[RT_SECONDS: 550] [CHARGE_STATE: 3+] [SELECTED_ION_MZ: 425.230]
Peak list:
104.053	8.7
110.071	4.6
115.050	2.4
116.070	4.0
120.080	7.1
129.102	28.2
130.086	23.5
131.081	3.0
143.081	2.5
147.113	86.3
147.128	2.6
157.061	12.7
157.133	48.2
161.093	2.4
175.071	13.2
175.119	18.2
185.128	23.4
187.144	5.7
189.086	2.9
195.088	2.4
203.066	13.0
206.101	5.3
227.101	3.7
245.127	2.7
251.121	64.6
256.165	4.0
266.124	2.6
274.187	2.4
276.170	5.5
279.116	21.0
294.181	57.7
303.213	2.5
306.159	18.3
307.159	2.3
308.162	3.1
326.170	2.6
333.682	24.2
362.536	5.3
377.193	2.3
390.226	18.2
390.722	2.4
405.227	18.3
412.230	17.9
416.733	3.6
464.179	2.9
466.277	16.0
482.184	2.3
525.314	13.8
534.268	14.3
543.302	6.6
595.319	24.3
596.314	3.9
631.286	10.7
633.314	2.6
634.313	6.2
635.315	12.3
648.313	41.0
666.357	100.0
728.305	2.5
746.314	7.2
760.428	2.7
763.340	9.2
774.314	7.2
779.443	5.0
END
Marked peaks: 175.12 is y1 +R, 274.19 is y2 +V, 760.43 is y6, 543.30 is y9++ +PEV, 362.54 is y9+++, 189.09 is b2 +ST, 308.16 is y5-NH3++, 377.19 is b7-NH3++, 161.09 is a2
Call: STPEVKQTEVR
How sure: probable, 90%
Lower-ranked matches: none in contention
PTMs: none
Elemental formula: C53H92N16O20
Monoisotopic mass: 1272.6674 Da
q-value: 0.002
Protein's organism: Akkermansia muciniphila
Probably co-isolated: SDNEVMR (2+, m/z 425.69): 203.07 is b2, 306.16 is y2, 405.23 is y3, 534.27 is y4, 648.31 is y5, 763.34 is y6

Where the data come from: The sample analysed here came from Akkermansia muciniphila ATCC BAA-835. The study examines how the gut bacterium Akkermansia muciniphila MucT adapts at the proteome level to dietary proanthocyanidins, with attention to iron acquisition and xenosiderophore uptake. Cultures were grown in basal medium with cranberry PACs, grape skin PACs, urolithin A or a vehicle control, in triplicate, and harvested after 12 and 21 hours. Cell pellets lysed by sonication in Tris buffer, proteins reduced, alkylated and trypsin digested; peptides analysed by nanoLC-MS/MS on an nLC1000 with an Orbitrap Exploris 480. Protease used: trypsin. Instrument = Orbitrap Exploris 480; fragmentation = HCD.